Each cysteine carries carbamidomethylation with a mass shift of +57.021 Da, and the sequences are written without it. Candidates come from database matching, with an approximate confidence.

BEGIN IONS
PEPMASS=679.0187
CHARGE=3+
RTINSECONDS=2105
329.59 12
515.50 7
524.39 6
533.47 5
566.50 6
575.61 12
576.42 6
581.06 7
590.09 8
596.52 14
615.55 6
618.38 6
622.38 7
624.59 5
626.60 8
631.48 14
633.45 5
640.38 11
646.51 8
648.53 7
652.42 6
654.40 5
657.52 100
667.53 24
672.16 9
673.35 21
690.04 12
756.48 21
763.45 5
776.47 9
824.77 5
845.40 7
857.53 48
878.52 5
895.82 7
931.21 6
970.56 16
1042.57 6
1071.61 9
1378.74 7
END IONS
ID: SSTRESKSTTLTVPEQQR - 90%
Calculated mass: 2034.0342 Da | Precursor mass error: +0.1 ppm | Bond coverage: 7 of 17 | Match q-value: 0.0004 | Residues the ladder does not order: S1-S6, S8-T9, P14-R18
Interpreted peaks:
y5 657.52
y5²⁺ 329.59
y6 756.48
y7 857.53
y8 970.56
y9 1071.61
b6 648.53
b7 776.47
b10²⁺ 533.47
b11²⁺ 590.09
b13 1378.74
b13²⁺ 690.04
b8-H2O 845.40
b10-H2O²⁺ 524.39
b12-H2O²⁺ or b6-NH3 631.48
b12²⁺ or y5-NH3 640.38
parent-H2O³⁺ 673.35

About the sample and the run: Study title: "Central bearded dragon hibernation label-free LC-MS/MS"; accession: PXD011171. The sample under study is from Pogona vitticeps. Protease for the digest: trypsin. Note that the instrument was Orbitrap Fusion Lumos. MS2 resolution: low (0.5 m/z tolerance).